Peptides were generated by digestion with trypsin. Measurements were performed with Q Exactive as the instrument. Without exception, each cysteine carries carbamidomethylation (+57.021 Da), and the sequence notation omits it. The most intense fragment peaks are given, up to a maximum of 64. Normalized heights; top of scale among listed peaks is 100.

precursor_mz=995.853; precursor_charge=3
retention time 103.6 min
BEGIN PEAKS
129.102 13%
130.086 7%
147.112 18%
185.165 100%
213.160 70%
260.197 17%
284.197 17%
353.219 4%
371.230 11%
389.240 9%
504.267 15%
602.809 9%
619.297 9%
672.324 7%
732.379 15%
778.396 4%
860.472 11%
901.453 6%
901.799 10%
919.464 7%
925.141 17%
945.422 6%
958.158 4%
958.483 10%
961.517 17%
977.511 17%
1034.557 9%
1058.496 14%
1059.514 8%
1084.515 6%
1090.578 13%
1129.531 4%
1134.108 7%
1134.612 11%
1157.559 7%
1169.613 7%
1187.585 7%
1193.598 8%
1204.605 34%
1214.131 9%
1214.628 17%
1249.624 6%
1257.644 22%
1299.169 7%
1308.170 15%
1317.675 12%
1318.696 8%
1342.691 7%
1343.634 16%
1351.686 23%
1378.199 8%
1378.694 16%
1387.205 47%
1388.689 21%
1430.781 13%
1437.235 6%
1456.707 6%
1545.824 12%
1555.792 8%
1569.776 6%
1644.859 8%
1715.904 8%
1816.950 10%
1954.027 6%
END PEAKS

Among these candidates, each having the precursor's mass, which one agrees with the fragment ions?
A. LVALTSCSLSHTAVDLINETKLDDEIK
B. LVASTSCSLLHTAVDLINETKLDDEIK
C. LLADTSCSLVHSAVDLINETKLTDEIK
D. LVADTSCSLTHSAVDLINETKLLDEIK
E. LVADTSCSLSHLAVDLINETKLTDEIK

Option B, LVASTSCSLLHTAVDLINETKLDDEIK. The number of matched b and y ions is 27 for A, 33 for B, 6 for C, 11 for D and 10 for E.

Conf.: almost certain
Labelled peaks:
| m/z | ion |
|---|---|
| 147.112 | y1 |
| 260.197 | y2 |
| 389.240 | y3 |
| 504.267 | y4 |
| 619.297 | y5 |
| 732.379 | y6 |
| 860.472 | y7 |
| 961.517 | y8 |
| 1090.578 | y9 |
| 1204.605 | y10 |
| 602.809 | y10^2 |
| 1317.675 | y11 |
| 1430.781 | y12 |
| 1545.824 | y13 |
| 1644.859 | y14 |
| 1715.904 | y15 |
| 1816.950 | y16 |
| 1954.027 | y17 |
| 977.511 | y17^2 |
| 1134.108 | y20^2 |
| 1214.131 | y21^2 |
| 1257.644 | y22^2 |
| 1308.170 | y23^2 |
| 1351.686 | y24^2 |
| 1387.205 | y25^2 |
| 925.141 | y25^3 |
| 958.158 | y26^3 |
| 213.160 | b2 |
| 284.197 | b3 |
| 371.230 | b4 |
| 919.464 | b9 |
| 1169.613 | b11 |
| 1555.792 | b15 |
| 778.396 | b15^2 |
| 1299.169 | b24^2 |
| 129.102 | y1-H2O |
| 130.086 | y1-NH3 |
| 1187.585 | y10-NH3 |
| 1342.691 | y24-H2O^2 |
| 1378.199 | y25-H2O^2 |
| 1378.694 | y25-NH3^2 |
| 353.219 | b4-H2O |
| 901.453 | b9-H2O |
| 185.165 | a2 |
| 1134.612 | y20^2 13C |
| 1214.628 | y21^2 13C |